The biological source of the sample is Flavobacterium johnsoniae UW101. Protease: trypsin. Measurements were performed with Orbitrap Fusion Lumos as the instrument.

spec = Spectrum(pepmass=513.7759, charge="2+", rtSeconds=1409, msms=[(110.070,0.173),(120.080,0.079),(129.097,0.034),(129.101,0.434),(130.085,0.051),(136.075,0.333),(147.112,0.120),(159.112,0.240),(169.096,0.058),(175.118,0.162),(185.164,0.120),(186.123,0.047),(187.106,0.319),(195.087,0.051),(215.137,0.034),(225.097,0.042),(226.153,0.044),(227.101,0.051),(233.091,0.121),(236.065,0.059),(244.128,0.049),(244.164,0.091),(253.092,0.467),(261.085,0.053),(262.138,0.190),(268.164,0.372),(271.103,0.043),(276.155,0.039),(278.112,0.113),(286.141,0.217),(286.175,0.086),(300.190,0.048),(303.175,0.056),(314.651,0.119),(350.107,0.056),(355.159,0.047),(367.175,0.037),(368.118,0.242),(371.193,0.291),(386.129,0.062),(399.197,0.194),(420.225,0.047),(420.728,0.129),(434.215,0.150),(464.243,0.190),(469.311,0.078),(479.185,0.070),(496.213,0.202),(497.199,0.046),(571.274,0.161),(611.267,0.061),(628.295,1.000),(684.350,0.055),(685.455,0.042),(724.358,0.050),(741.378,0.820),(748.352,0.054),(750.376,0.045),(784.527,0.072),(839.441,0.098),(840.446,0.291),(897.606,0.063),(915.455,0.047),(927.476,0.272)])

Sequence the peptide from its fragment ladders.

Precursor neutral mass is 1025.537 Da (m/z 513.7759, charge state 2+).

y series, read from the C-terminus, starting from water plus a proton (19.018):
y1 175.118: +156.100 = R
y2 303.175: +128.057 = Q
y3 434.215: +131.040 = M
y4 571.274: +137.059 = H
y5 628.295: +57.021 = G
y6 741.378: +113.083 = L/I
y7 840.446: +99.068 = V
y8 927.476: +87.030 = S
Final y -> MH+: 99.07 = V

b series, read from the N-terminus, beginning at a proton (1.007):
b 187.106: +186.099 = a mass that would fit W, or S + V
b 286.175: +99.069 = V

matched_peptide = VSVLGHMQR; calculated_mass = 1025.544 Da. These steps cannot tell L from I.

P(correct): 0.99
Assigned peaks: 175.118 [y1+]; 303.175 [y2+]; 434.215 [y3+]; 571.274 [y4+]; 286.141 [y4++]; 628.295 [y5+]; 314.651 [y5++]; 741.378 [y6+]; 371.193 [y6++]; 840.446 [y7+]; 420.728 [y7++]; 927.476 [y8+]; 464.243 [y8++]; 187.106 [b2+]; 286.175 [b3+]; 611.267 [y5-NH3+]; 724.358 [y6-NH3+]; 169.096 [b2-H2O+]; 268.164 [b3-H2O+]; 159.112 [a2+]; 195.087 [int GH]; 300.190 [int SVL]; 110.070 [imm H]